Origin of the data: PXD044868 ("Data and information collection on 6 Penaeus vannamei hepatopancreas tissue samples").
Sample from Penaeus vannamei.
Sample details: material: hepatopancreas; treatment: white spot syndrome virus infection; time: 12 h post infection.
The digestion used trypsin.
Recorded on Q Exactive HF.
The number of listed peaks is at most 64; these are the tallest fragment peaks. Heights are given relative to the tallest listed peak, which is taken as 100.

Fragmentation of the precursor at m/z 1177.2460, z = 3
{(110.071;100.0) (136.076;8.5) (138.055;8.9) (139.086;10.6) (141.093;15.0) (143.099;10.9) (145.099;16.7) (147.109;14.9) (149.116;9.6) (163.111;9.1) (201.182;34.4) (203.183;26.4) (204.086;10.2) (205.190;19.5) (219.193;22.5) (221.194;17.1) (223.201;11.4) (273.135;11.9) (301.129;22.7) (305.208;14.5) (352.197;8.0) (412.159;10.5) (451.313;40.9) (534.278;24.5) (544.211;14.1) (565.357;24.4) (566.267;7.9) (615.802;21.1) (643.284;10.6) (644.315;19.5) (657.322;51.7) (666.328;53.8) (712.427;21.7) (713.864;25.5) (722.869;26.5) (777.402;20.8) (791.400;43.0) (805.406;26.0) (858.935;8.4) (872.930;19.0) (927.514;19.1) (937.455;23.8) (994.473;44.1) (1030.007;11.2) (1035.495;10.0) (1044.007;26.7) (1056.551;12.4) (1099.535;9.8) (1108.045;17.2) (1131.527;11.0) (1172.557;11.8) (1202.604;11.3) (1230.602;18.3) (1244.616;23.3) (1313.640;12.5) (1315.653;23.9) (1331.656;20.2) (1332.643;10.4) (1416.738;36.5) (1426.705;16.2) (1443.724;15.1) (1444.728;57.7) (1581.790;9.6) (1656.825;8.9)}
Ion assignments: 110.071 = H immonium | 1444.728 = b9 | 666.328 = b8^2+ | 657.322 = b8-H2O^2+ | 994.473 = b13^2+ | 791.400 = b10^2+ | 451.313 = y1 | 1416.738 = a9 | 1044.007 = b14^2+ | 722.869 = b9^2+ | 805.406 = b4 | 713.864 = b9-H2O^2+ | 534.278 = b2 | 565.357 = y2 | 1315.653 = y9 | 937.455 = b12^2+ | 1244.616 = y8 | 301.129 = int. HY | 712.427 = y3 | 615.802 = b7^2+ | 1331.656 = b8 | 927.514 = y5 | 872.930 = b11^2+ | 1230.602 = b7 | 1108.045 = b15^2+ | 1426.705 = b9-H2O | 1443.724 = y10 | 544.211 = int. HYEN | 1313.640 = b8-H2O | 1056.551 = y6 | 273.135 = int. HY-CO | 1202.604 = a7 | 1131.527 = b6 | 1035.495 = b14-NH3^2+ | 1099.535 = b15-NH3^2+ | 1581.790 = b10 | 1656.825 = y12 | 136.076 = Y immonium | 352.197 = int. TIH | 566.267 = b6^2+
Potential peptides:
  (+304.21)-NDRDYYVTIHYENVQAGMESQFNK(+304.21)	99%
Molecular formula: C141[13C]14H233N41[15N]2O49S; Precursor error: -0.9 ppm; Bonds covered: 18 of 23; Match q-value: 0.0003; Source protein: Metalloendopeptidase (C7M84_020533, A0A3R7P5D9); Position in protein: 163-186; Species: Penaeus vannamei; Measured neutral mass: 3528.716 Da; Order not fixed by the main ion series: N1-D2, R3-D4, G17-M18, S20-Q21